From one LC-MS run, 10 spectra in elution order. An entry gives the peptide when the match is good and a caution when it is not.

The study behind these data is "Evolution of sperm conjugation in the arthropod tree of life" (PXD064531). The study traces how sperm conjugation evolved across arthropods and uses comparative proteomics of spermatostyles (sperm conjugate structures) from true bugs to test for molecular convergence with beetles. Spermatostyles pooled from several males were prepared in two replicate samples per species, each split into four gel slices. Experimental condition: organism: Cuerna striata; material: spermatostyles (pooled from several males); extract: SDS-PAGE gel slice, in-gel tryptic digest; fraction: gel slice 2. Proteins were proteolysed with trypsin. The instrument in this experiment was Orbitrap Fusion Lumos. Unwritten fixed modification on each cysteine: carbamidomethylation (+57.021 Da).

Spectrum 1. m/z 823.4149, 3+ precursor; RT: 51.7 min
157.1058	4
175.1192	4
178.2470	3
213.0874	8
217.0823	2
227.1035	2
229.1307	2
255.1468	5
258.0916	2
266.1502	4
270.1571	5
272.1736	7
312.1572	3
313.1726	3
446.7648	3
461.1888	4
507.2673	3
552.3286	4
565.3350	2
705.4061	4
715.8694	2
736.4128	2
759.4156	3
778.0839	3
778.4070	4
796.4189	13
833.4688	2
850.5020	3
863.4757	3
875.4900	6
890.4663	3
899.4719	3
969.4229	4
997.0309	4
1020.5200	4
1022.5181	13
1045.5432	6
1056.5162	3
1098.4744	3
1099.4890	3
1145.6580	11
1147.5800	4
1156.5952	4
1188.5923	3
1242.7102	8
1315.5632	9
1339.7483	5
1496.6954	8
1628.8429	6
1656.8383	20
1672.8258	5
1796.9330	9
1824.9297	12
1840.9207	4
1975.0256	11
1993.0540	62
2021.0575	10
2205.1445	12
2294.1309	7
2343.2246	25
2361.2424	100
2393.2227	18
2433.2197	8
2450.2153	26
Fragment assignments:
- 175.12: y1 +R
- 272.17: y2 +P
- 796.42: y7
- 1022.52: y9 +PE
- 736.41: b7
- 446.76: b8++ +R
- 1672.83: b15
- 1840.92: b17 +PA
- 2294.13: b21
- 1147.58: b21++
- 255.15: y2-NH3
- 875.49: b8-NH3
Peptide matches:
1. RPSPVQARPPSP(+15.99)CPEPAPVCPR [10%]
2. RPSPVQARP(+15.99)PSPCPEPAPVCPR [10%]
3. RPSPVQARPP(+15.99)SPCPEPAPVCPR [10%]
4. another sequence or form [70%]

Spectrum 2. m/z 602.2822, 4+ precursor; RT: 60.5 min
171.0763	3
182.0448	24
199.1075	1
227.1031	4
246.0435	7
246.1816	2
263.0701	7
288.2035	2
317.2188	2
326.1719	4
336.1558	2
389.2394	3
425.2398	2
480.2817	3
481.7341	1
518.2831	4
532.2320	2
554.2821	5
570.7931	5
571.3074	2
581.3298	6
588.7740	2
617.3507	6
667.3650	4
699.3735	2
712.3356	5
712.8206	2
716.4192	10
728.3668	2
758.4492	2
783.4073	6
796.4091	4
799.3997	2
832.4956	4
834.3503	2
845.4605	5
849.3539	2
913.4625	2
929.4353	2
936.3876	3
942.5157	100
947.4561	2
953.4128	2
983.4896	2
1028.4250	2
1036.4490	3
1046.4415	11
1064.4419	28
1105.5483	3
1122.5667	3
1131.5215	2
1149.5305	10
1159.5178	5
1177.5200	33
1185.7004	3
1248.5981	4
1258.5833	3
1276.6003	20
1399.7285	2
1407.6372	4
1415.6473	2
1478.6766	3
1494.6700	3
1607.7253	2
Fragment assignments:
- 246.18: y2 +VK
- 317.22: y3 +A
- 480.28: y4 +Y
- 581.33: y5 +T
- 728.37: y6 +M(+15.99)
- 799.40: y7 +A
- 849.35: b7
- 936.39: b8 +S
- 1064.44: b9 +Q
- 1177.52: b10 +I
- 1276.60: b11 +V
- 1407.64: b12 +M
- 1478.68: b13 +A
- 1607.73: b14 +E
- 1046.44: b9-H2O
- 1159.52: b10-H2O
- 1258.58: b11-H2O
- 1036.45: b18-H2O++
- 1149.53: a10
- 1248.60: a11
- 336.16: internal TYA
Peptide matches:
1. TEHTQN(+0.98)HSQIVMAEAM(+15.99)TYAVK [65%]
2. TEHTQ(+0.98)NHSQIVMAEAM(+15.99)TYAVK [15%]
3. TEHTQN(+0.98)HSQIVM(+15.99)AEAMTYAVK [10%]
Source protein: Cytosol aminopeptidase (g.23098, A0A1B6G7K8)

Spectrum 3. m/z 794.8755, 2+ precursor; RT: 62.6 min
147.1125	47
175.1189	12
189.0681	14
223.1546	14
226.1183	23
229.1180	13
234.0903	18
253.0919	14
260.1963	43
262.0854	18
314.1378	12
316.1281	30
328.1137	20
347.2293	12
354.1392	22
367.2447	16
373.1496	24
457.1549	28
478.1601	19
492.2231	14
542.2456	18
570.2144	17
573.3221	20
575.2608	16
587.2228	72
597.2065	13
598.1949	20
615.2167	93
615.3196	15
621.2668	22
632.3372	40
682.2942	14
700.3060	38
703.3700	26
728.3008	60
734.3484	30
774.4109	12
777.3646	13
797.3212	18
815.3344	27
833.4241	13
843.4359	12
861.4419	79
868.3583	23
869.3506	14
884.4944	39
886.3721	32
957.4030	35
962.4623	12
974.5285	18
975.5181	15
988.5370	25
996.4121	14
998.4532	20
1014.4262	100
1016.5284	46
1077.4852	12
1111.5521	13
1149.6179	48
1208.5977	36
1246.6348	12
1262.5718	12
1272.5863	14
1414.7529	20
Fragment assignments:
- 147.11: y1 +K
- 260.20: y2 +L
- 632.34: y5 +GPW(+31.99)
- 703.37: y6 +A
- 774.41: y7 +A
- 861.44: y8 +S
- 974.53: y9 +I
- 262.09: b2 +CT
- 478.16: b4 +TD
- 615.22: b5 +H
- 728.30: b6 +I
- 815.33: b7 +S
- 886.37: b8 +A
- 957.40: b9 +A
- 1014.43: b10 +G
- 843.44: y8-H2O
- 1208.60: y11-H2O
- 597.21: b5-H2O
- 797.32: b7-H2O
- 868.36: b8-H2O
- 996.41: b10-H2O
- 234.09: a2
- 587.22: a5
- 700.31: a6
- 226.12: internal AGP
- 253.09: internal DH
- 316.13: internal PW(+31.99)
- 354.14: internal TDH
- 373.15: internal GPW(+31.99)
Peptide matches:
1. CTTDHISAAGPW(+31.99)LK [90%]
Theoretical neutral mass: 1587.7351 Da; Intensity explained: 61%; Bond coverage: 10 of 13

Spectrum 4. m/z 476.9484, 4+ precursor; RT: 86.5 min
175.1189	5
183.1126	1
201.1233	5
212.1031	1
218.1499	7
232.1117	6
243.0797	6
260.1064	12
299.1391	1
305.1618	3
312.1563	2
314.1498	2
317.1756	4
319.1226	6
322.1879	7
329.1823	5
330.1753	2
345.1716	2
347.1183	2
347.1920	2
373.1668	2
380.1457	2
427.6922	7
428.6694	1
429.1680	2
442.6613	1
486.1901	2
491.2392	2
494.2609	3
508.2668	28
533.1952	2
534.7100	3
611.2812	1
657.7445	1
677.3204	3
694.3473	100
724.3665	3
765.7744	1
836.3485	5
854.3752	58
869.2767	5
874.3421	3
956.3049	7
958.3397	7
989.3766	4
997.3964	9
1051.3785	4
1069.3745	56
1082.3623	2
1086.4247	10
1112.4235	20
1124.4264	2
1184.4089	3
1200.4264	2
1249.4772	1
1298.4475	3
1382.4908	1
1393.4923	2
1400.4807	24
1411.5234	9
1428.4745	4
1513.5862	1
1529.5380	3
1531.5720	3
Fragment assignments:
- 218.15: y2 +AK
- 347.19: y3 +E
- 494.26: y4 +F
- 989.38: y8
- 1086.42: y9 +P
- 1249.48: y10 +Y
- 201.12: b2 +LS
- 1069.37: b8
- 1200.43: b9 +M
- 1411.52: b11 +PN
- 329.18: y3-H2O
- 486.19: y8-H2O++
- 534.71: y9-H2O++
- 183.11: b2-H2O
- 312.16: b3-H2O
- 1051.38: b8-H2O
- 1393.49: b11-H2O
- 380.15: internal SEY
Peptide matches:
1. LSEYYYPDMPNFEAK, carrying a calcium ion in place of two protons (+37.947 Da) at an undetermined site [90%]

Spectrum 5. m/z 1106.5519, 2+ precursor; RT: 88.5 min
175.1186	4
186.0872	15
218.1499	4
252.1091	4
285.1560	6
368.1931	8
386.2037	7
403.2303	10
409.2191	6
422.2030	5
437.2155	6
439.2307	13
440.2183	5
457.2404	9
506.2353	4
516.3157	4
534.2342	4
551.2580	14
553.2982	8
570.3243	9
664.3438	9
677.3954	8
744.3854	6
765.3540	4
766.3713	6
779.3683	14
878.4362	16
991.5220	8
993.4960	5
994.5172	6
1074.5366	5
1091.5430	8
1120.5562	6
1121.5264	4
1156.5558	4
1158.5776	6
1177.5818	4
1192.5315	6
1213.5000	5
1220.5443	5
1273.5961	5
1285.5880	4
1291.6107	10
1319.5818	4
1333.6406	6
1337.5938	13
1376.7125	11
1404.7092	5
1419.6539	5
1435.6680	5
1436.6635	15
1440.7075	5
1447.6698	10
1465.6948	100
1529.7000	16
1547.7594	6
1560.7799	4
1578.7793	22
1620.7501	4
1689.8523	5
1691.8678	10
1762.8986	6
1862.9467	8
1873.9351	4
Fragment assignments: -
Peptide matches: unknown

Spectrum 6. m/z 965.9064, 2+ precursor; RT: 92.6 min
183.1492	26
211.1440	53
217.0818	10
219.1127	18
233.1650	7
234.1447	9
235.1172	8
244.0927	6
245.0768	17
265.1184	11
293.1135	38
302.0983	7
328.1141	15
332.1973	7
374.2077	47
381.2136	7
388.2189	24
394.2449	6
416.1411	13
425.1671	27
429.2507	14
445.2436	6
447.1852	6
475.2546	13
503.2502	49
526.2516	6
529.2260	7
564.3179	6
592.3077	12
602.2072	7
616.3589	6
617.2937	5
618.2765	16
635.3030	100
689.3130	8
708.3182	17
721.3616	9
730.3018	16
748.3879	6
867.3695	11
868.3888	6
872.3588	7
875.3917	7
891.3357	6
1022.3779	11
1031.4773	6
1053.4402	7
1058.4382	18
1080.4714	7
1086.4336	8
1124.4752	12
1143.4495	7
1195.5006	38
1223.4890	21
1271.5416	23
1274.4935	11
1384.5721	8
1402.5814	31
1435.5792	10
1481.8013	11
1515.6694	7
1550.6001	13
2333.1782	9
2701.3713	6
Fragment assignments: -
Peptide matches: unidentified

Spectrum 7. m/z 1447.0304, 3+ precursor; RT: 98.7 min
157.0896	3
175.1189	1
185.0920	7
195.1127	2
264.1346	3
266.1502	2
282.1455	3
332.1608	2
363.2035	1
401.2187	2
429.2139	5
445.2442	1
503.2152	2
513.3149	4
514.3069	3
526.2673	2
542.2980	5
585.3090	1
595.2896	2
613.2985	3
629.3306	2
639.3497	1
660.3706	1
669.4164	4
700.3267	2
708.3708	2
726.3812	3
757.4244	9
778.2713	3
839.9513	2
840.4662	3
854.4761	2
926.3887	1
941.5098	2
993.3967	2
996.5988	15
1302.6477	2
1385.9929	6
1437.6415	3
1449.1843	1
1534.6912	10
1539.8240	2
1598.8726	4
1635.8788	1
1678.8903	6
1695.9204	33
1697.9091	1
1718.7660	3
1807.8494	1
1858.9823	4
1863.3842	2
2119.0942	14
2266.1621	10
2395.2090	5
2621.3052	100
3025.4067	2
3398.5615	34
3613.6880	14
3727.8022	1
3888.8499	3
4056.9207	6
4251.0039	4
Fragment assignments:
- 175.12: y1 +R
- 513.31: y5
- 669.42: y6 +R
- 996.60: y9 +VVE
- 1598.87: y15
- 1695.92: y16 +P
- 185.09: b2 +SP
- 282.15: b3 +P
- 613.30: b6 +PAY
- 726.38: b7 +I
- 941.51: b9 +SK
- 1718.77: b15
- 1678.89: y16-NH3
- 839.95: y16-NH3++
- 264.13: b3-H2O
- 595.29: b6-H2O
- 708.37: b7-H2O
- 266.15: internal PPA
- 332.16: internal PAY
- 363.20: internal PPPA
- 429.21: internal PPAY
- 445.24: internal PAYI
- 503.22: internal PFEE
- 526.27: internal PPPAY
- 542.30: internal PPAYI
- 629.33: internal PPAYIS
- 639.35: internal PPPAYI
- 660.37: internal PAYISK
- 778.27: internal PFEECD
Peptide matches:
1. SPPPAYISKPFEECDPEEFPYCPPAYVGDVVERPGIAR selected as M+3 [90%]
Theoretical neutral mass: 4335.0293 Da; Intensity explained: 33%; Bond coverage: 12 of 37

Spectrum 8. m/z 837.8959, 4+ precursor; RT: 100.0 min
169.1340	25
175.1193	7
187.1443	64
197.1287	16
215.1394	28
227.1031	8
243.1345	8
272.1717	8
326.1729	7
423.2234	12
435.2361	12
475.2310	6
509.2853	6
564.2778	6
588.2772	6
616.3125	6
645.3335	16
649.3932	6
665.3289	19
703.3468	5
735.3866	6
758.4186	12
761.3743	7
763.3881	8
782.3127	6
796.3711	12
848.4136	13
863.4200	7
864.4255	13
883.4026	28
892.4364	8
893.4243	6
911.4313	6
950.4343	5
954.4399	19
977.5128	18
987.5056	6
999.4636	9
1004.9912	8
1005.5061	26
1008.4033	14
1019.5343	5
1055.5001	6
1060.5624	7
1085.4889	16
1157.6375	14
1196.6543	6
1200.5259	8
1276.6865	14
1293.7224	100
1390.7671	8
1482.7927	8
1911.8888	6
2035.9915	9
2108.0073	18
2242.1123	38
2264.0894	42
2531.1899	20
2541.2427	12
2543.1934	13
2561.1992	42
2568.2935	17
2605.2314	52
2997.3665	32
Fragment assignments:
- 175.12: y1 +R
- 272.17: y2 +P
- 435.24: y3 +Y
- 564.28: y4 +E
- 665.33: y5 +T
- 796.37: y6 +M
- 883.40: y7 +S
- 954.44: y8 +A
- 1085.49: y9 +M
- 1200.53: y10 +D
- 2242.11: y20
- 950.43: y25+++
- 999.46: y26+++ +F
- 782.31: b7
- 1008.40: b9 +PE
- 2035.99: b19
- 2264.09: b21 +LD
- 911.43: b17-H2O++
- 326.17: internal PEV
- 423.22: internal PEVP
Peptide matches:
1. GVPVFEDPEVPPPRPTSPVLDMASMTEYPR, carrying a calcium ion in place of two protons (+37.947 Da) at an undetermined site [90%]

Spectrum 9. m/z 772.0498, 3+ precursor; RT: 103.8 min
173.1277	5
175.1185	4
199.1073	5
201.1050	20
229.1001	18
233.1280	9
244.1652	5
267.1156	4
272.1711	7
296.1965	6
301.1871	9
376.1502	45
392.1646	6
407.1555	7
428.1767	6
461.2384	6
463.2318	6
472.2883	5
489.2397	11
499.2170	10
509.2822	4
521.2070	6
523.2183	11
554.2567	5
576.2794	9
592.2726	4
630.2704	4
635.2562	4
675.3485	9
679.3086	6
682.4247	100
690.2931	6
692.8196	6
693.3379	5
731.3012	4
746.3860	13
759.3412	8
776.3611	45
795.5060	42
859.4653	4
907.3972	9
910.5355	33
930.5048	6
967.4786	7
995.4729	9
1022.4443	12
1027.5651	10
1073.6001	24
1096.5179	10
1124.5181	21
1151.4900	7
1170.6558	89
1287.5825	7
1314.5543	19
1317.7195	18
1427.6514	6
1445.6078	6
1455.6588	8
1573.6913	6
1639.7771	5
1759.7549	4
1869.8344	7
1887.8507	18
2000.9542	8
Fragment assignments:
- 244.17: y2 +PK
- 301.19: y3 +G
- 489.24: y5 +GM
- 576.28: y6 +S
- 675.35: y7 +V
- 746.39: y8 +A
- 859.47: y9 +I
- 930.50: y10 +A
- 1027.57: y11 +P
- 679.31: y13++ +E(+37.95)Y
- 1573.69: y15 +SE
- 1887.85: y18 +SNL
- 2000.95: y19 +L
- 1124.52: b10
- 1287.58: b11 +Y
- 1455.66: b13 +PA
- 1639.78: b15 +IA
- 1869.83: y18-H2O
- 296.20: b3-H2O
- 173.13: a2
- 1096.52: a10
Peptide matches:
1. VTLLSNLSEEYPAIAVSGMGPK with a calcium ion in place of two protons (+37.947 Da); the site is not settled [90%]

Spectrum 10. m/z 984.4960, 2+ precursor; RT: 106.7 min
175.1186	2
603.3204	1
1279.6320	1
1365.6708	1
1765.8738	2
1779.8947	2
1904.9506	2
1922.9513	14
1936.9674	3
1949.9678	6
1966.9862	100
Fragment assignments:
- 175.12: y1 +R
- 603.32: y5
- 1779.89: y16
- 1365.67: b13
- 1279.63: y11-NH3
Peptide matches:
1. TSPAMAILQSLTETQQAR, carrying a sodium ion in place of a proton (+21.982 Da) at an undetermined site [40%]
2. another sequence or form [60%]